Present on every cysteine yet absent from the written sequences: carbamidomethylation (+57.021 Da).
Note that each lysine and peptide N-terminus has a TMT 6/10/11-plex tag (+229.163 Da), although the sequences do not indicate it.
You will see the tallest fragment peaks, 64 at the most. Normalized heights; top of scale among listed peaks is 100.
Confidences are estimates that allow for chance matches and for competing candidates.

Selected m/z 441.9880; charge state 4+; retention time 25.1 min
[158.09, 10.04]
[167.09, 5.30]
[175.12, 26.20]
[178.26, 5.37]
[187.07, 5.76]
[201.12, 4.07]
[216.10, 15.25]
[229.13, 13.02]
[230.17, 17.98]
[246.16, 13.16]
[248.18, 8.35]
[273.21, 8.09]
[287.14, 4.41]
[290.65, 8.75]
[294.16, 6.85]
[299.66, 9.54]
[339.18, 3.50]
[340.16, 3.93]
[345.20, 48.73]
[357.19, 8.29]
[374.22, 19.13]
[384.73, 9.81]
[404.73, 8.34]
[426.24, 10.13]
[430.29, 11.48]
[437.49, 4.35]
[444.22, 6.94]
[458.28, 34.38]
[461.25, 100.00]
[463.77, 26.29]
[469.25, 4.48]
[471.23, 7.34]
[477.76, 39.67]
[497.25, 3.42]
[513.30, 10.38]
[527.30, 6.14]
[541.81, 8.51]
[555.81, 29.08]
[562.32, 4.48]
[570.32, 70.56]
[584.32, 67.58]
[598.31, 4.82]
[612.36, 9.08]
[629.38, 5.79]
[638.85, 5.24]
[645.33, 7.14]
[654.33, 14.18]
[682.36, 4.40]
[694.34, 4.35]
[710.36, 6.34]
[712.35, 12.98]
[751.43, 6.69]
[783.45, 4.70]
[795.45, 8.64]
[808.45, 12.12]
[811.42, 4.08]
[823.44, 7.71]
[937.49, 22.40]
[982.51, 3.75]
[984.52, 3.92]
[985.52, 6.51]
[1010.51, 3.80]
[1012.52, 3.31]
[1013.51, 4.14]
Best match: DLPGRGEVGGHSQAR - firm
Molecular formula: C70[13C]4H122N25[15N]O24
Theoretical neutral mass: 1763.9230 Da
Precursor error: -0.1 ppm
Intensity explained: 71%
Bond coverage: 12 of 14
Observed mass: 1763.923 Da
Order taken from the database: P3-G4, G6-E7
Ions assigned: 461.25 is y4, 584.32 is b10(2+), 345.20 is b1, 477.76 is b7(2+), 458.28 is b2, 555.81 is b9(2+), 175.12 is y1, 937.49 is b7-NH3, 374.22 is y3, 230.17 is tag ion, 216.10 is int(SQ), 654.33 is y13(2+), 246.16 is y2, 229.13 is y2-NH3, 712.35 is y7, 808.45 is b6-NH3, 430.29 is a2, 158.09 is y1-NH3, 384.73 is b5(2+), 299.66 is y5(2+), 612.36 is b4, 290.65 is y5-H2O(2+), 404.73 is b6-NH3(2+), 357.19 is y3-NH3, 645.33 is y13-H2O(2+), 444.22 is y4-NH3, 751.43 is b5-NH3, 527.30 is b8(2+), 187.07 is int(GE), 598.31 is y5, 469.25 is b7-NH3(2+), 287.14 is int(SQA), 694.34 is y7-H2O, 437.49 is p-H2O(4+), 811.42 is y8, 497.25 is int(PGRGE)

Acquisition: Species: Cricetulus griseus. Recorded for this sample: tmt channels: CHO-K1-IgG cells, CHL-YN-IgG cells, lung tissue (triplicates); fraction: 12. Enzyme: trypsin. Mass spectrometer Orbitrap Fusion Lumos, fragmentation HCD.